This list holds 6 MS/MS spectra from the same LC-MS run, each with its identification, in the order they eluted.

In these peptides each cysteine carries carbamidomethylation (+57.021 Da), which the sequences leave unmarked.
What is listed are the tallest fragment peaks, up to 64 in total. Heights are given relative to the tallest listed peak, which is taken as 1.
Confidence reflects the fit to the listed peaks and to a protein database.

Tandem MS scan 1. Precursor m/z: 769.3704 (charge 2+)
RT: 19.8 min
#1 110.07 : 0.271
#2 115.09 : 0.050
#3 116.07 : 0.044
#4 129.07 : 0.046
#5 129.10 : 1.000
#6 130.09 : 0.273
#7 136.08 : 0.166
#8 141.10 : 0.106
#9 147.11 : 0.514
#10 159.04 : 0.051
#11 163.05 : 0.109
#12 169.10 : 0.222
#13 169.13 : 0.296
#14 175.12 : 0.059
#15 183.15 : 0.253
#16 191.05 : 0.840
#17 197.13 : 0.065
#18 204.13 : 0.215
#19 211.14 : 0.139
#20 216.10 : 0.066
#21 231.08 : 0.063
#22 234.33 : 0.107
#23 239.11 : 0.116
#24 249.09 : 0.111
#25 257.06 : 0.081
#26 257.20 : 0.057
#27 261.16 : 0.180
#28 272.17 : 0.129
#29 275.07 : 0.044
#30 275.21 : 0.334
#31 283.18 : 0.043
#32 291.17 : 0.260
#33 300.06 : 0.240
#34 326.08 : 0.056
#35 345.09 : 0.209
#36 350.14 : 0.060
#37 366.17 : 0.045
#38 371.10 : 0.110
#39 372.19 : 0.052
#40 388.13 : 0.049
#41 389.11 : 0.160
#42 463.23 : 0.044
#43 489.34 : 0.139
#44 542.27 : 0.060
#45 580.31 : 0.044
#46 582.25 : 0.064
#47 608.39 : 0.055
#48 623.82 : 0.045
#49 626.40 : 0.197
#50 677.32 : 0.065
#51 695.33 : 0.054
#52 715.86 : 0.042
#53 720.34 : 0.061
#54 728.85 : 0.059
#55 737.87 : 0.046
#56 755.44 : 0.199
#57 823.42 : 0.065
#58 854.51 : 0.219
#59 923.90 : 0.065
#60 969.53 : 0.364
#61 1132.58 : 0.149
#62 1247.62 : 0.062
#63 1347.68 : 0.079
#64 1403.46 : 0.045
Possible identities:
1. (carb)-M(ox)TNYDVEHTIKK (confident)
Modifications: carbamylation on the N-terminus and oxidation on M1
Theoretical neutral mass: 1536.7242 Da
Precursor mass error: +1.3 ppm
Species: Homo sapiens
Interpreted peaks: 129.10 y1-H2O; 191.05 b1; 147.11 y1; 969.53 y8; 275.21 y2; 130.09 y1-NH3; 110.07 immonium H; 854.51 y7; 755.44 y6; 626.40 y5; 136.08 immonium Y; 389.11 b3-NH3; 489.34 y4; 239.11 HT internal; 163.05 a1; 1347.68 y11; 216.10 TN internal; 257.20 y2-H2O; 608.39 y5-H2O; 388.13 b3-H2O; 623.82 y10^2+

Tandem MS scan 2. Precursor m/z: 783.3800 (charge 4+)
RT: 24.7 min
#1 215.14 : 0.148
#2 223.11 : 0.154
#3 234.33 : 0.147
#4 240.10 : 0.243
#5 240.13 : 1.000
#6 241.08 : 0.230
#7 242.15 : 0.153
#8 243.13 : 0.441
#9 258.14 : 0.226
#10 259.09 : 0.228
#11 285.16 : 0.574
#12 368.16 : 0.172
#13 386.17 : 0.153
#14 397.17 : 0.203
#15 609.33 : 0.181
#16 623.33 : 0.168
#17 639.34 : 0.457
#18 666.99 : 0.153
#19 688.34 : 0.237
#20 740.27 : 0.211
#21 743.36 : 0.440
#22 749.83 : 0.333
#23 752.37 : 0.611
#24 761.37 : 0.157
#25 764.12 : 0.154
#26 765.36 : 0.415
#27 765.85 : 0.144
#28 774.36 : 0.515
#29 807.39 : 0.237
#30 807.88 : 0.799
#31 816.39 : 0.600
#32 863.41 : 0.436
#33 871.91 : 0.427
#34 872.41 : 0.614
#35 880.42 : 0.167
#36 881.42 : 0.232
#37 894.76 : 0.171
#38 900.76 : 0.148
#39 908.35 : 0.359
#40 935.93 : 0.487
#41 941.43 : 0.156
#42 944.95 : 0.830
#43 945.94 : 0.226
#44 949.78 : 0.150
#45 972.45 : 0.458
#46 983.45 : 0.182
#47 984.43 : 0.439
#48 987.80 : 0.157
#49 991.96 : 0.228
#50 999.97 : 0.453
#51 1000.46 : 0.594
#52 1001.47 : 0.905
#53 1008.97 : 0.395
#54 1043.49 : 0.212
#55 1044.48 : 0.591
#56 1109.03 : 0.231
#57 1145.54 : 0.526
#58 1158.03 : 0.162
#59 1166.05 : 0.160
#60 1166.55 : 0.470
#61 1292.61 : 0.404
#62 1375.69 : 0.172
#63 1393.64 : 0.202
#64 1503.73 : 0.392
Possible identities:
1. (carb)-QLEEEKNSLQEQQEEEEEARKNLEK (fairly confident)
Modifications: carbamylation on the N-terminus
Theoretical neutral mass: 3129.4698 Da
Precursor mass error: +6.7 ppm
Species: Homo sapiens
Interpreted peaks: 944.95 y15^2+; 807.88 y13-NH3^2+; 872.41 y14-NH3^2+ 13C; 752.37 y12^2+; 816.39 y13^2+; 1000.46 y16-NH3^2+; 285.16 b2; 935.93 y15-H2O^2+; 999.97 y16-H2O^2+; 243.13 LE internal; 743.36 y12-H2O^2+; 984.43 b8-NH3; 863.41 y21^3+; 871.91 y14-NH3^2+; 1008.97 y16^2+; 1503.73 y12; 807.39 y13-H2O^2+; 1109.03 y18^2+; 241.08 EE-H2O internal; 259.09 EE internal; 258.14 y2-H2O; 397.17 b3-NH3; 983.45 b8-H2O; 368.16 QEQ-H2O internal; 623.33 y10^2+; 880.42 y14^2+; 1166.05 y19^2+; 242.15 LQ internal; 386.17 QEQ internal; 215.14 LE-CO internal

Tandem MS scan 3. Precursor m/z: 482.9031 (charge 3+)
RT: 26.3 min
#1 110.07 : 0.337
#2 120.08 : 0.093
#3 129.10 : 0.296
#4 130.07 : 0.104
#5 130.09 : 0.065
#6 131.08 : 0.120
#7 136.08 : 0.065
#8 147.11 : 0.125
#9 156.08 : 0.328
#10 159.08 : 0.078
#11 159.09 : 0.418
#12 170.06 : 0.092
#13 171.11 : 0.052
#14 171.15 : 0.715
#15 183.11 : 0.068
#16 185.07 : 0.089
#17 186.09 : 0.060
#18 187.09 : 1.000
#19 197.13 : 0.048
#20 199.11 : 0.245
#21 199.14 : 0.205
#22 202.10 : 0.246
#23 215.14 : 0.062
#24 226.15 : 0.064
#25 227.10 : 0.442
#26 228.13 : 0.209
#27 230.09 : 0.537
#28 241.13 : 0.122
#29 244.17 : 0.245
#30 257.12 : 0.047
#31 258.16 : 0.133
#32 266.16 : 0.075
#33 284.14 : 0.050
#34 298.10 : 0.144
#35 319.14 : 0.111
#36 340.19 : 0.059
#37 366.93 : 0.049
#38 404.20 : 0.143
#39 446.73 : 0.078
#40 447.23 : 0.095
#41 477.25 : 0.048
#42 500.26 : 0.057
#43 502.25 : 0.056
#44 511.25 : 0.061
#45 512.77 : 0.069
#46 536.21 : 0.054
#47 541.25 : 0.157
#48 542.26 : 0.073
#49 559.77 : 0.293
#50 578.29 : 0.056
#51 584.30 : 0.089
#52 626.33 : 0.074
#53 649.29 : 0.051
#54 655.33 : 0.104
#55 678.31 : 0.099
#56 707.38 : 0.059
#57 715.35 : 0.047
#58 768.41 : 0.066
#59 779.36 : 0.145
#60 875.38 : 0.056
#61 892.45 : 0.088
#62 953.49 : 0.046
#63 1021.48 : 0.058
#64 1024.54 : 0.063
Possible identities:
1. (carb)-WVPEITHHCPK (confident)
Modifications: carbamylation on the N-terminus
Theoretical neutral mass: 1445.6874 Da
Precursor mass error: +0.0 ppm
Species: Homo sapiens
Interpreted peaks: 230.09 b1; 159.09 immonium W; 110.07 immonium H; 129.10 y1-H2O; 559.77 y9^2+; 202.10 a1; 244.17 y2; 541.25 y4; 779.36 y6; 404.20 y3; 147.11 y1; 678.31 y5; 892.45 y7; 446.73 y7^2+; 130.09 y1-NH3; 226.15 y2-H2O; 511.25 y8^2+; 1021.48 y8; 502.25 y8-H2O^2+; 578.29 PEITH internal; 715.35 PEITHH internal

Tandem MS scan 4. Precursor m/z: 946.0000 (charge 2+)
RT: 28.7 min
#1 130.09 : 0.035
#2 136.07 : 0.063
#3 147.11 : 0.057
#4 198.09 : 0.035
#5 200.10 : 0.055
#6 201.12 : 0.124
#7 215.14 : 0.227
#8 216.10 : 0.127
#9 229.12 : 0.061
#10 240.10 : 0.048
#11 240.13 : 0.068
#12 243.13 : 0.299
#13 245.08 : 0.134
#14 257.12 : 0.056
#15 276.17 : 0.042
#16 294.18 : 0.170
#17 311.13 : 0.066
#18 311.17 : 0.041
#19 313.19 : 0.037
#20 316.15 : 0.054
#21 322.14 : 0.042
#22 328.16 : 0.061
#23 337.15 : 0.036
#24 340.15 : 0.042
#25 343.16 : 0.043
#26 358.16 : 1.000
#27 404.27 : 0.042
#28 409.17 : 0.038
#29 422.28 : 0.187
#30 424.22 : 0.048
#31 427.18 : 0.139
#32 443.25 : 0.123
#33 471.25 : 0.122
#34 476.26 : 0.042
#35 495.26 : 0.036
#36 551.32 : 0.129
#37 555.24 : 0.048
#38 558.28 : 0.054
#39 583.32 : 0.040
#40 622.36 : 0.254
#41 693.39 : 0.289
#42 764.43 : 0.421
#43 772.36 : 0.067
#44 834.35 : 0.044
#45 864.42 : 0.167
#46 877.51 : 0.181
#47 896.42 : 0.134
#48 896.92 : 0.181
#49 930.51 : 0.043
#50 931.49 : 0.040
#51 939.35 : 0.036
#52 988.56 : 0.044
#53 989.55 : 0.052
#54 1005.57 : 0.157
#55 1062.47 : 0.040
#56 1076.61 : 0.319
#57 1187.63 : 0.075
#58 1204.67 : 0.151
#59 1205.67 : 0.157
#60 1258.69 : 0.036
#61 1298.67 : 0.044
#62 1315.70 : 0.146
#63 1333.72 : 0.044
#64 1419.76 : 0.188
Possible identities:
1. IEDLSQQAQLAAAEKFK isolated at M+1 (fairly confident)
Modifications: none
Theoretical neutral mass: 1888.9894 Da
Species: Homo sapiens
Interpreted peaks: 358.16 b3; 764.43 y7; 1076.61 y10; 243.13 b2; 693.39 y6; 622.36 y5; 215.14 a2; 1419.76 y13; 422.28 y3; 877.51 y8; 294.18 y2; 1005.57 y9; 1204.67 y11; 1315.70 y12-NH3; 245.08 ED internal; 551.32 y4; 216.10 SQ internal; 201.12 LS internal; 443.25 a4; 471.25 b4; 1187.63 y11-NH3; 328.16 QQA internal; 229.12 DL internal; 147.11 y1; 257.12 QQ internal; 200.10 QA internal; 316.15 DLS internal; 558.28 b5; 988.56 y9-NH3; 343.16 AAAE internal; 404.27 y3-H2O; 276.17 y2-H2O; 340.15 b3-H2O; 313.19 AQL internal; 130.09 y1-NH3; 198.09 SQ-H2O internal

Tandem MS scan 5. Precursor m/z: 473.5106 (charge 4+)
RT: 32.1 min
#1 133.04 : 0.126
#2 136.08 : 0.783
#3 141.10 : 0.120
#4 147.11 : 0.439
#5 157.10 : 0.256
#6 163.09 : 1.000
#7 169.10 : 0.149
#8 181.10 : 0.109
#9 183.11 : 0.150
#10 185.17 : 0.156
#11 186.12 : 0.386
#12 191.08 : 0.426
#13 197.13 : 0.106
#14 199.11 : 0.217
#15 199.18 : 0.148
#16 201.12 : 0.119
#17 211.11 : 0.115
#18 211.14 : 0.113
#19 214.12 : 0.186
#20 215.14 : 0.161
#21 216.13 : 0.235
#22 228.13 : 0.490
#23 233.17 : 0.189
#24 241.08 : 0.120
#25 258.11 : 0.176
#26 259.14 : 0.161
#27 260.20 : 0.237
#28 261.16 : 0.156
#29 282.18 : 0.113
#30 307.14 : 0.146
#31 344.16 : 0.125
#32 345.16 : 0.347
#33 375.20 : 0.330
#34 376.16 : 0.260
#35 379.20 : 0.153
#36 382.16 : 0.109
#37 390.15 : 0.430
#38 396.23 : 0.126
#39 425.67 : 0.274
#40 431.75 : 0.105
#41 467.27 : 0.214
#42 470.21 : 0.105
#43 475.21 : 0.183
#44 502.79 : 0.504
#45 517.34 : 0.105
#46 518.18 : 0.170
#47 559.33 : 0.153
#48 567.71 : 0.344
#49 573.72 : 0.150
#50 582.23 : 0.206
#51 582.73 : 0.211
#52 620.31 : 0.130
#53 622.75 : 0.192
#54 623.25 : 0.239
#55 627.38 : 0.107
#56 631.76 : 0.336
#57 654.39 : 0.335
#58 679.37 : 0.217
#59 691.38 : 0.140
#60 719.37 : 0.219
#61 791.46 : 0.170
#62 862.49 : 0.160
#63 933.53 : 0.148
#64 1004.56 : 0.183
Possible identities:
1. (carb)-FLNVQELAAAHHEKLK (confident)
Modifications: carbamylation on the N-terminus
Theoretical neutral mass: 1890.0112 Da
Precursor mass error: +1.1 ppm
Species: Homo sapiens
Interpreted peaks: 163.09 a1; 502.79 y9^2+; 147.11 y1; 191.08 b1; 654.39 y5; 260.20 y2; 679.37 y12-NH3^2+; 467.27 y8^2+; 214.12 AAA internal; 475.21 AHHE internal; 1004.56 y9; 791.46 y6; 862.49 y7; 559.33 y10^2+; 933.53 y8; 396.23 y6^2+; 517.34 y4; 431.75 y7^2+

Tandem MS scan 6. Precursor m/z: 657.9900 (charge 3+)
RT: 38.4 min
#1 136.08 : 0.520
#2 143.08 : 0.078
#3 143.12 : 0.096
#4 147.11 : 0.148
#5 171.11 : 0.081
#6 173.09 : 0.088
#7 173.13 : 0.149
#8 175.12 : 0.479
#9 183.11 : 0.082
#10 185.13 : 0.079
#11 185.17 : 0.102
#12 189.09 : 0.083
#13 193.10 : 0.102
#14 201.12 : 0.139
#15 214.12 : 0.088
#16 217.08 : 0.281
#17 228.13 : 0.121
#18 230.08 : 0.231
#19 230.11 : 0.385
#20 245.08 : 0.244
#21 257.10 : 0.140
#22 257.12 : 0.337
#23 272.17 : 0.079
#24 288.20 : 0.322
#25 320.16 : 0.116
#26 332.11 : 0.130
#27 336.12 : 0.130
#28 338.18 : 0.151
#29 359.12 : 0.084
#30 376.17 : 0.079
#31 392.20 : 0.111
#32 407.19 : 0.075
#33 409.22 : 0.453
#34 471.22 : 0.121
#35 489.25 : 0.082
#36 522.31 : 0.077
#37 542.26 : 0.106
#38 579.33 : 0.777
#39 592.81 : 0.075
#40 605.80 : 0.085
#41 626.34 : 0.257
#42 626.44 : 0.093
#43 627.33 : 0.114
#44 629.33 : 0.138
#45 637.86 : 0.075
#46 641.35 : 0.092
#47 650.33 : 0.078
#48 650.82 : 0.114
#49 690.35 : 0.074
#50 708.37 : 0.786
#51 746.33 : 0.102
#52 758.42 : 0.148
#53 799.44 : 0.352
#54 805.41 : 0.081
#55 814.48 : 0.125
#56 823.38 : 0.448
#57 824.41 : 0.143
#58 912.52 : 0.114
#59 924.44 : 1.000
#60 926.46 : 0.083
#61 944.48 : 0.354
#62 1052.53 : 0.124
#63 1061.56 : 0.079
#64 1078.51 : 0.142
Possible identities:
1. (carb)-LSEDYGVLKTDEGIAYR (fairly confident)
Modifications: carbamylation on the N-terminus
Theoretical neutral mass: 1970.9585 Da
Precursor mass error: -5.3 ppm
Species: Homo sapiens
Interpreted peaks: 924.44 y8; 708.37 y6; 579.33 y5; 136.08 immonium Y; 175.12 y1; 409.22 y3; 217.08 SE internal; 245.08 ED internal; 338.18 y2; 336.12 DYG internal; 332.11 SED internal; 1052.53 y9; 320.16 YGV internal; 392.20 y3-NH3; 143.12 GI-CO internal; 189.09 SE-CO internal; 171.11 GI internal; 185.13 IA internal; 522.31 y4; 690.35 y6-H2O

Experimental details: Source organism: Homo sapiens. Sample conditions: material: lung tissue; clinical group: adjacent non-tumor lung; method: label-free LC-MS/MS, Q Exactive, basic reversed-phase fractionation; fraction: bRPLC fraction 08. Proteins were proteolysed with trypsin. Fragmented using HCD.